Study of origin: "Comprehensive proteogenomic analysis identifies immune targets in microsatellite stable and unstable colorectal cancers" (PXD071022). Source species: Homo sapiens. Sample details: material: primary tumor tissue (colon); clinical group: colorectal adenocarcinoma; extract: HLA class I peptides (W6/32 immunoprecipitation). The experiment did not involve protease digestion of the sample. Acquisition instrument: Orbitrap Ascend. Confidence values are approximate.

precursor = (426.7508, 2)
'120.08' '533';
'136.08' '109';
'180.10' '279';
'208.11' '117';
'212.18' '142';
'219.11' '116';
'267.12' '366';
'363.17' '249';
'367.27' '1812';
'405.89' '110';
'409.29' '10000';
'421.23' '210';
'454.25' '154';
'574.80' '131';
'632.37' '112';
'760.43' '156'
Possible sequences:
* LAAHLGSAL | 60%
Fragment matches: none made